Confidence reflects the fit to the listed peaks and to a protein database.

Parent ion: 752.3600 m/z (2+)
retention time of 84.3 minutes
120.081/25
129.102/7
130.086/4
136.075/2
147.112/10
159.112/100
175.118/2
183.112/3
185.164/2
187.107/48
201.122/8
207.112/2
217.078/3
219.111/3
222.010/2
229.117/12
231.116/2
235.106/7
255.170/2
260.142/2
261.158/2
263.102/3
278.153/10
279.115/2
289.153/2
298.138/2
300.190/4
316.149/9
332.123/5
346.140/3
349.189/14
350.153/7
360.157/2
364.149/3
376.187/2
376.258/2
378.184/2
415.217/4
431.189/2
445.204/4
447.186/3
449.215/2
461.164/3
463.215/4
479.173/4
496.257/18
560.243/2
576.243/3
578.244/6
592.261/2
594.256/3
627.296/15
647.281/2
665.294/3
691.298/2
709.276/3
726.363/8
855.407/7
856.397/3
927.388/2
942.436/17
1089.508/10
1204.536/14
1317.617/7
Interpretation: SVLDFSEVMFAMK (near certain, 99%)
Modified residues: none
Calculated monoisotopic mass: 1502.7149 Da
Precursor error: -6.3 ppm
Intensity explained: 86%
Bond coverage: 11 of 12
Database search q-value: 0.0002
Source protein: Small subunit processome component 20 homolog (Utp20, Q5XG71)
Protein's organism: Mus musculus
Order not shown by the fragments: S1-V2
Fragment annotation: 120.081 imm(F), 129.102 y1-H2O, 130.086 y1-NH3, 147.112 y1, 159.112 a2, 187.107 b2, 201.122 internal LD-CO, 207.112 internal FS-CO, 219.111 internal FA, 229.117 internal LD, 231.116 internal VM, 235.106 internal FS, 260.142 y2-H2O, 263.102 internal DF, 278.153 y2, 279.115 internal MF, 298.138 internal SEV-H2O, 300.190 b3, 316.149 internal SEV, 346.140 internal FSE-H2O, 349.189 y3, 350.153 internal MFA, 360.157 internal EVM, 364.149 internal FSE, 376.187 internal LDF, 378.184 internal VMF, 415.217 b4, 447.186 internal SEVM, 463.215 internal LDFS, 479.173 internal DFSE, 496.257 y4, 594.256 y10-NH3^2, 627.296 y5, 726.363 y6, 855.407 y7, 942.436 y8, 1089.508 y9, 1204.536 y10, 1317.617 y11

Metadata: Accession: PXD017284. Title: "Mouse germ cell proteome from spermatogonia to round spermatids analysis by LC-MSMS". Sample species: Mus musculus. Conditions of this sample: material: male germ cells; fraction: fraction 4. Protein cleavage by trypsin. Fragmentation: HCD; instrument: Q Exactive HF.